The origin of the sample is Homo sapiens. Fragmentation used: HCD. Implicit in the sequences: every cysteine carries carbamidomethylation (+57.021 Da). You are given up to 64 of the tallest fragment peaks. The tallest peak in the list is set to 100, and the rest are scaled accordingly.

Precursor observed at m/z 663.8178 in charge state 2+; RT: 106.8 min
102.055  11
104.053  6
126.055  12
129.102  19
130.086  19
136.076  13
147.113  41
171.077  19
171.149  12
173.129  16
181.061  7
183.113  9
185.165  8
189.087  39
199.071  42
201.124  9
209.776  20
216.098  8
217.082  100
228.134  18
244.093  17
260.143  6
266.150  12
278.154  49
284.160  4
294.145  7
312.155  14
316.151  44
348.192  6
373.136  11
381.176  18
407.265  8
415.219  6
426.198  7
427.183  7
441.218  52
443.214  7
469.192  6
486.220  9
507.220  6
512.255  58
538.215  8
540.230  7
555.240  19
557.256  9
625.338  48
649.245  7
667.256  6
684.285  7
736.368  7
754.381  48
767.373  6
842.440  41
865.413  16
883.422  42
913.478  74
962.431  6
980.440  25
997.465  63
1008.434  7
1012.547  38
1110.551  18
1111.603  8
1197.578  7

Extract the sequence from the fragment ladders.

Precursor at m/z 663.8178 and 2+, hence neutral mass 1325.621 Da.

The y ions, taken from the C-terminus, build up from water plus a proton (19.018):
y1 147.113: +128.095 = K
y2 278.154: +131.041 = M
y3 441.218: +163.064 = Y
y4 512.255: +71.037 = A
y5 625.338: +113.083 = L/I
y6 754.381: +129.043 = E
y7 883.422: +129.041 = E
y8 997.465: +114.043 = N
y9 1110.551: +113.086 = L/I
y10 1197.578: +87.027 = S
Between the last y ion and the whole peptide (MH+): 129.05 = E

Sequence matched: ESLNEELAYMK (theoretical mass 1325.617 Da). The masses do not tell L from I, so that choice is not read from the ladders.

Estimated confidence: 99%
Peak annotations:
147.113: y1
278.154: y2
441.218: y3
512.255: y4
625.338: y5
754.381: y6
883.422: y7
997.465: y8
1110.551: y9
1197.578: y10
217.082: b2
129.102: y1-H2O
130.086: y1-NH3
260.143: y2-H2O
736.368: y6-H2O
865.413: y7-H2O
980.440: y8-NH3
199.071: b2-H2O
312.155: b3-H2O
426.198: b4-H2O
427.183: b4-NH3
555.240: b5-H2O
684.285: b6-H2O
102.055: a1
189.087: a2
173.129: int(SL-CO)
183.113: int(SL-H2O)
201.124: int(SL)
216.098: int(NE-CO)
228.134: int(LN)
244.093: int(NE)
348.192: int(LAY)
373.136: int(NEE)
443.214: int(EELA)
486.220: int(LNEE)
104.053: imm. M
136.076: imm. Y